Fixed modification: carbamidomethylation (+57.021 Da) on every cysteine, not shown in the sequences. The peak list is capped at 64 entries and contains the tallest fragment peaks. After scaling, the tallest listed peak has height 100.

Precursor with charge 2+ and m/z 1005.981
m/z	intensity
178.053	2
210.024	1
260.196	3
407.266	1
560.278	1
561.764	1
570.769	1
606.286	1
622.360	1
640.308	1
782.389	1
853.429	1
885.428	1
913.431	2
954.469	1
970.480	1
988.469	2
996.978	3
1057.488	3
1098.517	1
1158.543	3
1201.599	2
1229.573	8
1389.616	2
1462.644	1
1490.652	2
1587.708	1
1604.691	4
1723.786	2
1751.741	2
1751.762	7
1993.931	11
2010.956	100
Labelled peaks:
260.196: y2
407.266: y3
570.769: b11-H2O(2+)
606.286: b12-H2O(2+)
622.360: y5
640.308: b5
782.389: y6
853.429: y7
913.431: b8
954.469: y8
996.978: p-H2O(2+)
1057.488: b10
1098.517: y10
1158.543: b11
1229.573: b12
1389.616: b13
1490.652: b14
1604.691: b15
1751.762: b16
2010.956: p
Suggested sequence: RPEEQSSVGSTACTNFLK 99%
Modifications: only the fixed ones
Formula: C83H135N25O31S
Monoisotopic mass: 2009.9477 Da
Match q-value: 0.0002
Source protein: N-acetyltransferase ESCO2 (Esco2, Q8CIB9)
Measured neutral mass: 2009.947 Da
Order not shown by the fragments: R1-Q5, S6-V8, G9-S10, L17-K18

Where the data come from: Organism of origin: Mus musculus. Sample details: strain: EGFP-SSC cell line; material: spermatogonial stem cell lysate; treatment: H3S10ph peptide bait; time: 48 h differentiation co-culture; extract: biotin-streptavidin peptide pull-down, on-bead digest. The proteins underwent trypsin digestion. Mass spectrometer used: Orbitrap Fusion Lumos. Where isotope peaks gave a fragment's charge, it was converted to its singly charged m/z.